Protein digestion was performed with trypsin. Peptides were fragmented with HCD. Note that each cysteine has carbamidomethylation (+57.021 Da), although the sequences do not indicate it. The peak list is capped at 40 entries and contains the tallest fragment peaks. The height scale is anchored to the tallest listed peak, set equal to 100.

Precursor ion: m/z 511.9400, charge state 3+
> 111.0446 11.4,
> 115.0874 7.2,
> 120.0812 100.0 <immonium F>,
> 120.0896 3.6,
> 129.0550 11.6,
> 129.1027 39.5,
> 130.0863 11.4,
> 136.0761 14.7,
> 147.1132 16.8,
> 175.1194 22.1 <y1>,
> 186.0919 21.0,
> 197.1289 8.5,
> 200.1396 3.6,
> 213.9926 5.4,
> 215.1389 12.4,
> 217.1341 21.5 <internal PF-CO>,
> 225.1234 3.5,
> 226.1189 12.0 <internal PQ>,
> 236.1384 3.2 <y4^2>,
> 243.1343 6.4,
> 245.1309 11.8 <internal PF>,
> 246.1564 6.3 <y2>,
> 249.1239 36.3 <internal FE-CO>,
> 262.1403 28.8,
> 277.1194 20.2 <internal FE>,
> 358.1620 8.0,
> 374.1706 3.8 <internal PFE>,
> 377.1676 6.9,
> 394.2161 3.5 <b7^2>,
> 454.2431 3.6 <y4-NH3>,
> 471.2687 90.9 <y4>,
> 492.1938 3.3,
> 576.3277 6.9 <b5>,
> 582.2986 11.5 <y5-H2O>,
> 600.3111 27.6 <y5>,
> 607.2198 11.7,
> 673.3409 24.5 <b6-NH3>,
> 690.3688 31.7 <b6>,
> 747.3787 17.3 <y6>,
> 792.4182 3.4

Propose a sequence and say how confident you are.
KRSFGNPFEPQAR - 90%